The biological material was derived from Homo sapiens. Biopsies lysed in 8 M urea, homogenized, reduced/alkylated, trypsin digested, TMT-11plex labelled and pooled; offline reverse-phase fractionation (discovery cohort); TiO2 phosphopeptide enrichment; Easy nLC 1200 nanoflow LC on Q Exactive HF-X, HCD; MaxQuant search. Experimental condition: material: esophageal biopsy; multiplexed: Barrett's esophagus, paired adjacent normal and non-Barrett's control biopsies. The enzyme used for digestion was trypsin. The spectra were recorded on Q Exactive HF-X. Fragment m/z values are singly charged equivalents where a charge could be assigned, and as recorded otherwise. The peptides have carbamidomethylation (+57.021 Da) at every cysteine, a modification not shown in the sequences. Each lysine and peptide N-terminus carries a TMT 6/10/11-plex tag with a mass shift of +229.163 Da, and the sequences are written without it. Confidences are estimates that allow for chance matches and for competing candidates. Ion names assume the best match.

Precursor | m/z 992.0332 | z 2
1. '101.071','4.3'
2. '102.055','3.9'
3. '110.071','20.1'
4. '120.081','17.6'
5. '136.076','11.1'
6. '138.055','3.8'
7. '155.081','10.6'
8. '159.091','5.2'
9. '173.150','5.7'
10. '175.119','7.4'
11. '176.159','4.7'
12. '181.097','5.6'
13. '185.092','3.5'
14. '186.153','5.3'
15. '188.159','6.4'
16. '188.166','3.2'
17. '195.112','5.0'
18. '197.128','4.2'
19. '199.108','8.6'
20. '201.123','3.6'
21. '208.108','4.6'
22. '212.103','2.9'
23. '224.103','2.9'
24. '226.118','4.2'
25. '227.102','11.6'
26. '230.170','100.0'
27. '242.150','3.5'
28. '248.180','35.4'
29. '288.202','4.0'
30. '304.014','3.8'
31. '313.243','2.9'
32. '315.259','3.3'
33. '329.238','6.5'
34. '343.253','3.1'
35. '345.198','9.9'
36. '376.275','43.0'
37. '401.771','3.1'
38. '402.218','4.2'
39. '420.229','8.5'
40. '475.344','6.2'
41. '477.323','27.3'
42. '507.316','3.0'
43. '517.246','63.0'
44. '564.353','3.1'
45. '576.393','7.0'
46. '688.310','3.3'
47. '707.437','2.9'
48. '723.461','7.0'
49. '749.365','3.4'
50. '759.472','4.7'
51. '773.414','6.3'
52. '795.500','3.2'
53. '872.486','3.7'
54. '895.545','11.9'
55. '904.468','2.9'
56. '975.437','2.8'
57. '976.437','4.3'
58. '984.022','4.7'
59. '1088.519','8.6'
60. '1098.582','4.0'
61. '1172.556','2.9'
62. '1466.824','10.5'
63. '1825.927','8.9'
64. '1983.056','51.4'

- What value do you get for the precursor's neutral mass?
  Computed: 1982.052 Da. Method: (m/z − 1.00728) × 2.

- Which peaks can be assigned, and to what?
  120.08 immonium F
159.09 immonium W
230.17 intact tag
345.20 b1
376.28 y1
402.22 b2
477.32 y2
517.25 b3
576.39 y3
688.31 b5
723.46 y4
895.55 y6
975.44 b7
1088.52 b8
1466.82 y11
1983.06 precursor

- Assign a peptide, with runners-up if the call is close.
  DGN[Deamidated]GNTWLTAFVTK
Assignment confidence: confident
Other candidates: none close

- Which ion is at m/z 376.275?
  That peak, m/z 376.275, is y1: the last residue (K), charge 1+.

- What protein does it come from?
  Alpha-2-macroglobulin-like protein 1 (A2ML1, A8K2U0), residues 1030 to 1043.

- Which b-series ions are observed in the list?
  b1, b2, b3, b5, b7 and b8.